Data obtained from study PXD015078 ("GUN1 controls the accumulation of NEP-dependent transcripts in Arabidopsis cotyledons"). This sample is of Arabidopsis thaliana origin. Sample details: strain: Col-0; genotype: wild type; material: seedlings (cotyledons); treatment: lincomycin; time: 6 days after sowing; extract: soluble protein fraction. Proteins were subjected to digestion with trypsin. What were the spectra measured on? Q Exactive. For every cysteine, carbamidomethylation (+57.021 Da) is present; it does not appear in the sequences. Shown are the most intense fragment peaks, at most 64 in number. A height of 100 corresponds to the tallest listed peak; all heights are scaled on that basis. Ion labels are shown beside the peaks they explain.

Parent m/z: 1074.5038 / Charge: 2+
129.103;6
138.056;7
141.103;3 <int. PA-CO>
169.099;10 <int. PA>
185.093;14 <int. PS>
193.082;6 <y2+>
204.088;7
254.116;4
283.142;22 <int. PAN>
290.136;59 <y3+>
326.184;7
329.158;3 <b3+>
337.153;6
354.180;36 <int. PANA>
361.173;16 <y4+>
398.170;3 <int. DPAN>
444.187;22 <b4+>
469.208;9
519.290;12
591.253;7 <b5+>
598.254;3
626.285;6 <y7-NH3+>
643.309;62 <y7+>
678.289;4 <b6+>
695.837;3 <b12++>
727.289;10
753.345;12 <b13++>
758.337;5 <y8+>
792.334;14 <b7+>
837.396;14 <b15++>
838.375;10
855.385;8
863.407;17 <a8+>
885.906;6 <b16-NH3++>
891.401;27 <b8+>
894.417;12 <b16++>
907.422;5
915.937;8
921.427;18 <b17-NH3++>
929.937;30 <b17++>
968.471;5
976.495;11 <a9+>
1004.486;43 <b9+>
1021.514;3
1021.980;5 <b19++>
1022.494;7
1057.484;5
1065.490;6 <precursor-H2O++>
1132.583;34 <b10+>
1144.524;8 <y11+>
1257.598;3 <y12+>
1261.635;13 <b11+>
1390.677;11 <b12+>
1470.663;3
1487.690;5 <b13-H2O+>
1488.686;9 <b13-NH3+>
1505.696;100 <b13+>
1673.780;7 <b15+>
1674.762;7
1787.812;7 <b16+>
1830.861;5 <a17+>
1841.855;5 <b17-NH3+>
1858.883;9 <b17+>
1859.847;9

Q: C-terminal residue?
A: Serine [S].

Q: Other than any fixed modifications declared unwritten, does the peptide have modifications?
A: No reportable modification.

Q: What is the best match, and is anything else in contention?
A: GRDDFSNVLKEEDPANAPSS
ID confidence: firm

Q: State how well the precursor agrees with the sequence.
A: The expected m/z is 1074.4956, making the error +7.6 ppm.